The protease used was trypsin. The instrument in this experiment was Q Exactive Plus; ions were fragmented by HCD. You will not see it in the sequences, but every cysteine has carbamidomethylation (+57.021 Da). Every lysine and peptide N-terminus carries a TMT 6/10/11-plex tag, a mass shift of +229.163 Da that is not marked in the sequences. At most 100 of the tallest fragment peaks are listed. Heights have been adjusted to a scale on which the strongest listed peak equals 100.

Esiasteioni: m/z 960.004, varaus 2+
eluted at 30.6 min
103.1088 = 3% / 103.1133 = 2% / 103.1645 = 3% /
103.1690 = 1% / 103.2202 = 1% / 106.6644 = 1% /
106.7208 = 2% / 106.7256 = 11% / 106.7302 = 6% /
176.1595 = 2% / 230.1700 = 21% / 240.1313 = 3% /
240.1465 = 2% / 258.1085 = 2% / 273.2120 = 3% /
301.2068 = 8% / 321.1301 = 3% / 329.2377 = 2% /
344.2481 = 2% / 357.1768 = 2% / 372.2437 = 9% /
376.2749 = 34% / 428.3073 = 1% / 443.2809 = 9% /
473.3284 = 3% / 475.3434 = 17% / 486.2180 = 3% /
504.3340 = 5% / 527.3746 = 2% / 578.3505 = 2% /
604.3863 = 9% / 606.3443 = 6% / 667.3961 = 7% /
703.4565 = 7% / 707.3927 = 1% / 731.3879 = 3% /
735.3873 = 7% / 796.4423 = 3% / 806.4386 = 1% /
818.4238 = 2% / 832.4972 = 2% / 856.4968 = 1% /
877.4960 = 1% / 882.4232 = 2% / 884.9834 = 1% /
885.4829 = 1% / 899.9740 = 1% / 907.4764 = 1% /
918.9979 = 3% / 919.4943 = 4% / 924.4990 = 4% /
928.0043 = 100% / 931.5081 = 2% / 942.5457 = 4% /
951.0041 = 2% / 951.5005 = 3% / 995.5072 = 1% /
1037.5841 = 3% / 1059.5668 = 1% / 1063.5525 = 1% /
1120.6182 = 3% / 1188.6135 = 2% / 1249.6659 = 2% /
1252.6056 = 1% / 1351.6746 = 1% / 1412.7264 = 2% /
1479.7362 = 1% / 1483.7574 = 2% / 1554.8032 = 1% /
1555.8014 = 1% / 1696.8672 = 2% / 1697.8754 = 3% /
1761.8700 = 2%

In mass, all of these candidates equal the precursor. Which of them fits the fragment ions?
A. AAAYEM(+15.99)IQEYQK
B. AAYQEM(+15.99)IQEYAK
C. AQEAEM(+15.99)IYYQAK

Answer: A

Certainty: 99%
Peak annotations: [(376.2749, "y_1"), (504.3340, "y_2"), (667.3961, "y_3"), (796.4423, "y_4"), (924.4990, "y_5"), (1037.5841, "y_6"), (301.2068, "b_1"), (372.2437, "b_2"), (443.2809, "b_3"), (606.3443, "b_4"), (735.3873, "b_5"), (882.4232, "b_6"), (995.5072, "b_7"), (1252.6056, "b_9"), (907.4764, "y_5-NH3"), (1120.6182, "y_7-CH4SO"), (1249.6659, "y_8-CH4SO"), (1412.7264, "y_9-CH4SO"), (1483.7574, "y_10-CH4SO"), (1554.8032, "y_11-CH4SO"), (818.4238, "b_6-CH4SO"), (931.5081, "b_7-CH4SO"), (1059.5668, "b_8-CH4SO"), (1188.6135, "b_9-CH4SO"), (1351.6746, "b_10-CH4SO"), (1479.7362, "b_11-CH4SO"), (273.2120, "a_1"), (344.2481, "a_2"), (578.3505, "a_4"), (707.3927, "a_5"), (928.0043, "precursor-CH4SO^2"), (951.0041, "precursor-H2O^2"), (230.1700, "tag ion"), (951.5005, "precursor-H2O^2 13C"), (1555.8014, "y_11-CH4SO 13C")]